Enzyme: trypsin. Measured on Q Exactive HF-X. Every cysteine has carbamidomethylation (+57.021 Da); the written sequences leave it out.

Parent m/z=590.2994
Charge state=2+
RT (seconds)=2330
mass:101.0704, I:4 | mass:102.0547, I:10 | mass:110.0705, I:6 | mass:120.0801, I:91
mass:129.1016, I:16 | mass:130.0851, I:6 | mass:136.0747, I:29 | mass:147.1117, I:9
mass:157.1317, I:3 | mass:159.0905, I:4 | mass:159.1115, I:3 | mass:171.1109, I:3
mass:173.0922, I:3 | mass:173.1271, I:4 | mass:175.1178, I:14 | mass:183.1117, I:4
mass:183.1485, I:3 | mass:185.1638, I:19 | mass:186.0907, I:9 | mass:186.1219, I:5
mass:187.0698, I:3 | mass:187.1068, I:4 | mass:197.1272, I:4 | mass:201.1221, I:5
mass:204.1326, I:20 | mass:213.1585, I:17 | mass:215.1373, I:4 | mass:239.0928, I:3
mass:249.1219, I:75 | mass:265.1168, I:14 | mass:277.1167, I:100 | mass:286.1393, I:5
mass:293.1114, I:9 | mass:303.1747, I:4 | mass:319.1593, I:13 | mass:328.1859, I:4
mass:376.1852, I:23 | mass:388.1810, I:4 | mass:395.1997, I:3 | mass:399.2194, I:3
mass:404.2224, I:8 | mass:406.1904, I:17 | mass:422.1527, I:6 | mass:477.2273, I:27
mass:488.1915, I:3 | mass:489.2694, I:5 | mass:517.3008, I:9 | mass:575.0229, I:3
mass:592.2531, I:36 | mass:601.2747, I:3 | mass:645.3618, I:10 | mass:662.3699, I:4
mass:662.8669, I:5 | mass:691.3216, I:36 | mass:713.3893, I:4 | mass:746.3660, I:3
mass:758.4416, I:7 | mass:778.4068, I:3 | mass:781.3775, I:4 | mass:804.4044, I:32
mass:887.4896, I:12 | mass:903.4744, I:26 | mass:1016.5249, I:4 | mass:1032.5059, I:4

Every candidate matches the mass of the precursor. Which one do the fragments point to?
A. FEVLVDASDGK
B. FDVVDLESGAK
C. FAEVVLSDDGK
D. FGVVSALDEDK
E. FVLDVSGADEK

Option: A; peptide: FEVLVDASDGK. Counting the matched b and y ions gives 13 for A, 2 for B, 4 for C, 2 for D and 2 for E.

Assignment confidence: very strong
Fragment annotation: 102.0547 (Imm-E) | 120.0801 (Imm-F) | 129.1016 (y1-H2O) | 130.0851 (y1-NH3) | 147.1117 (y1) | 185.1638 (int. VL-CO) | 186.1219 (y2-H2O) | 187.0698 (int. DA) | 187.1068 (y2-NH3) | 204.1326 (y2) | 213.1585 (int. VL) | 249.1219 (a2) | 277.1167 (b2) | 286.1393 (int. VDA) | 319.1593 (y3) | 328.1859 (int. LVD) | 376.1852 (b3) | 388.1810 (y4-H2O) | 399.2194 (int. LVDA) | 406.1904 (y4) | 477.2273 (y5) | 489.2694 (b4) | 592.2531 (y6) | 691.3216 (y7) | 804.4044 (y8) | 903.4744 (y9) | 1032.5059 (y10)